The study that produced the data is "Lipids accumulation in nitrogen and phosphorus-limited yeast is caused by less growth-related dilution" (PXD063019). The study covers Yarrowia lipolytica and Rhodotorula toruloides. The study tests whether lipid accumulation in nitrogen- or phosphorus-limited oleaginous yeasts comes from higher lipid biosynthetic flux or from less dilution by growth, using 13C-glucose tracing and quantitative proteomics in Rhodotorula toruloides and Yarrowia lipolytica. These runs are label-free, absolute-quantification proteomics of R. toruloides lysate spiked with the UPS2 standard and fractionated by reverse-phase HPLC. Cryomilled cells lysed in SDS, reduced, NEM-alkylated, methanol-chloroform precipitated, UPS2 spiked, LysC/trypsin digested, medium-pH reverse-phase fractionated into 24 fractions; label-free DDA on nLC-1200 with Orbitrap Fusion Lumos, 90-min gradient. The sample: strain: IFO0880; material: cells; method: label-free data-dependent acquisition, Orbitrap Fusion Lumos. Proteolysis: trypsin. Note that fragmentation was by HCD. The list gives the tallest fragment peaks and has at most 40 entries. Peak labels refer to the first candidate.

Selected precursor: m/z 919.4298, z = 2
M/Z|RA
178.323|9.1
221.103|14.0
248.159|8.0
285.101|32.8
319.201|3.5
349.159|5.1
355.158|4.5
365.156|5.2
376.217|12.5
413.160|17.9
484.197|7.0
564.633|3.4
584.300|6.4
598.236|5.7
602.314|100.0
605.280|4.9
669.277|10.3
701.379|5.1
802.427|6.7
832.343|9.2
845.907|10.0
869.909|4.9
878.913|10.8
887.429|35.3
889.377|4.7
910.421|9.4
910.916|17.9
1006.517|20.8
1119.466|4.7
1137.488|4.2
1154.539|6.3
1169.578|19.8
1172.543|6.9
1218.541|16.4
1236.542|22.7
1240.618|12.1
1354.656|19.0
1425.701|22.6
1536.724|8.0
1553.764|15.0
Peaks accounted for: 221.10 -> b2-CH4SO | 248.16 -> y2 | 285.10 -> b2 | 319.20 -> y3 | 349.16 -> b3-CH4SO | 355.16 -> int(PEGA) | 376.22 -> y4 | 413.16 -> b3 | 484.20 -> b4 | 584.30 -> y6-H2O | 598.24 -> b5 | 602.31 -> y6 | 605.28 -> b6-CH4SO | 669.28 -> b6 | 701.38 -> y7 | 802.43 -> y8 | 832.34 -> b7 | 845.91 -> y16++ | 887.43 -> p-CH4SO++ | 910.42 -> p-H2O++ | 910.92 -> p-NH3++ | 1006.52 -> y10 | 1119.47 -> b10-H2O | 1137.49 -> b10 | 1169.58 -> y11 | 1172.54 -> b11-CH4SO | 1218.54 -> b11-H2O | 1236.54 -> b11 | 1240.62 -> y12 | 1354.66 -> y13 | 1425.70 -> y14 | 1536.72 -> y15-NH3 | 1553.76 -> y15
Top hit: M[Oxidation]HQANAYGFTVPEGATK
Match probability: 0.99
Theoretical neutral mass: 1836.8465 Da | Precursor error: -0.8 ppm | Bonds covered: 13 of 16 | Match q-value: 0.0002 | Neutral mass: 1836.845 Da | Order not fixed by the main ion series: G8-F9, P12-E13, T16-K17